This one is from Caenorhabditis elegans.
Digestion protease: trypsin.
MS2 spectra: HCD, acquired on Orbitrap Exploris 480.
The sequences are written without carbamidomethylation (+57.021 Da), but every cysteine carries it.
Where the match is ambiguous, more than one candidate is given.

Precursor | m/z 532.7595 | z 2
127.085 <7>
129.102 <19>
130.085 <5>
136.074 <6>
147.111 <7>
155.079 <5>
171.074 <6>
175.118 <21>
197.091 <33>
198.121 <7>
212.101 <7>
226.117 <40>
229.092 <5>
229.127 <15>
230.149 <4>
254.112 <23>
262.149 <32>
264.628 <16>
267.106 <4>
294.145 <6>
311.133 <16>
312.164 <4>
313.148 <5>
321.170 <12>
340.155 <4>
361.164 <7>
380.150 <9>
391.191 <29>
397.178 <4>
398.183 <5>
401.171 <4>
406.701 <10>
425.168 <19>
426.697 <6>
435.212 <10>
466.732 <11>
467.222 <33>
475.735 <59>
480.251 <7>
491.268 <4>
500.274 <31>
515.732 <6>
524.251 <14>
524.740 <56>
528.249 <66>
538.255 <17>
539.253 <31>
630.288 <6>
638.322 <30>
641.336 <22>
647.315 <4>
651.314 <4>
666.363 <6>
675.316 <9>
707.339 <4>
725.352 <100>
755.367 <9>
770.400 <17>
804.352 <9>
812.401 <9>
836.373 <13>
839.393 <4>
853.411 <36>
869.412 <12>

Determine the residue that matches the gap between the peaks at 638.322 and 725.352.
Difference 87.030, in line with serine (S) (residue mass 87.032).

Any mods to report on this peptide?
No reportable modification.

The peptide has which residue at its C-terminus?
Arginine (R).

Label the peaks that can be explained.
175.12 is y1, 539.25 is y4, 638.32 is y5, 725.35 is y6, 853.41 is y7, 475.74 is y8²⁺, 212.10 is b3, 707.34 is y6-H2O, 466.73 is y8-H2O²⁺, 467.22 is y8-NH3²⁺, 313.15 is internal PQS, 136.07 is immonium Y

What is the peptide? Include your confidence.
#1 GGPQSVNSYR, probability 0.99

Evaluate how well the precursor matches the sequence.
That is an error of -0.2 ppm, since the calculated m/z is 532.7596.